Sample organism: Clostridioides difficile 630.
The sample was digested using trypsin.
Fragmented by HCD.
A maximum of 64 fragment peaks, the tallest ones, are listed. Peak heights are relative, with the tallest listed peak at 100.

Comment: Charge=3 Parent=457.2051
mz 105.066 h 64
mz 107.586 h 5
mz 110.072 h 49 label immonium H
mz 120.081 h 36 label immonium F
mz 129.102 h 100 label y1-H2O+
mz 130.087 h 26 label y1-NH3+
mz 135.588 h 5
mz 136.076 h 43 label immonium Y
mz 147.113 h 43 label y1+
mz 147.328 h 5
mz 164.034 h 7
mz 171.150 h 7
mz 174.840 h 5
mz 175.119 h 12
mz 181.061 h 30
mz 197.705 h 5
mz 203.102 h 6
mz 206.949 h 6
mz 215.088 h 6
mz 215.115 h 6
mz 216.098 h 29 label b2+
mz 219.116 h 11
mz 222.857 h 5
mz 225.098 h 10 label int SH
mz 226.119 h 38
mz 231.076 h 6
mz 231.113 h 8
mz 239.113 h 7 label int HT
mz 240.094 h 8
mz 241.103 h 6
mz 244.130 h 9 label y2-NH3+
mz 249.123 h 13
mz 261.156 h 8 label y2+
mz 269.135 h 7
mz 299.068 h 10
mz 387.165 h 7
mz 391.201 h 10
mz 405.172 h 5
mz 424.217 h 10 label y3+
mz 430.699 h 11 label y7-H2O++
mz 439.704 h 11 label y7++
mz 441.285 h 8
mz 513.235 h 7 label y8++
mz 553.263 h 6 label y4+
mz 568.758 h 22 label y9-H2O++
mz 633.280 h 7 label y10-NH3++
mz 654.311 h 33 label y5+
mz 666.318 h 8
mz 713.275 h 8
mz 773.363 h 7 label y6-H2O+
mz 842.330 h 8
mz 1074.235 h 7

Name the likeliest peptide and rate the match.
SQEFSHTEYNK (0.99)

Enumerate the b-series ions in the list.
b2.

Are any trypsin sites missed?
No missed cleavages.

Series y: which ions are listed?
y1, y2, y3, y4, y5, y7 and y8.